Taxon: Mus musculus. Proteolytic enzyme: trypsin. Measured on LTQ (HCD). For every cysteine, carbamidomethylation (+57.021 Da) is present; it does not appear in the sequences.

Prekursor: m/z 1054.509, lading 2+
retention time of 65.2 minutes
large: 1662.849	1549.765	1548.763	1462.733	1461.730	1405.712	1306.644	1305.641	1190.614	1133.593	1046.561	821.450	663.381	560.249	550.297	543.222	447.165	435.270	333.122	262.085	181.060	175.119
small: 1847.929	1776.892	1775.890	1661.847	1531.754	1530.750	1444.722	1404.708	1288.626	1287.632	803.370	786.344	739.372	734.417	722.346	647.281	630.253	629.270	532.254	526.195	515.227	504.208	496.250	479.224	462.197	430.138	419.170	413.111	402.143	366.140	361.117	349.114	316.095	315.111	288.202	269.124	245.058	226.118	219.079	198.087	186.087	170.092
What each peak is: y1 +R = 175.12, y2 +I = 288.20, y3 +F = 435.27, y4 +D = 550.30, y5 +L = 663.38, y6 +A = 734.42, y7 +S = 821.45, y9 +PQ = 1046.56, y10 +S = 1133.59, y11 +G = 1190.61, y12 +N(deam) = 1305.64, y13 +V = 1404.71, y14 +G = 1461.73, y15 +S = 1548.76, y16 +L = 1661.85, y17 +N = 1775.89, b2 +NM(ox) = 262.09, b3 +A = 333.12, b4 +N = 447.17, b5 +L = 560.25, b6 +S = 647.28, b8 +GV = 803.37, y12-H2O = 1287.63, y12-NH3 = 1288.63, y15-H2O = 1530.75, b2-CH4SO = 198.09, b2-NH3 = 245.06, b3-CH4SO = 269.12, b3-H2O = 315.11, b3-NH3 = 316.10, b4-NH3 = 430.14, b5-CH4SO = 496.25, b5-NH3 = 543.22, b6-H2O = 629.27, b6-NH3 = 630.25, b8-CH4SO = 739.37, b8-NH3 = 786.34, a4 = 419.17, a5 = 532.25, AN internal = 186.09, M(ox)A internal = 219.08, PQ internal = 226.12, y12 13C = 1306.64, y13 13C = 1405.71, y14 13C = 1462.73, y15-H2O 13C = 1531.75, y15 13C = 1549.77
Match: NM(ox)ANLSGVN(deam)GSPQSALDFIR
Confidence in the match: 99%
Competing matches: none found
Formula: C88H142N26O32S | Backbone bonds with an ion: 17 of 19 | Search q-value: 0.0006 | Organism: Mus musculus | Stretches of unproven order: N1-M2, P12-Q13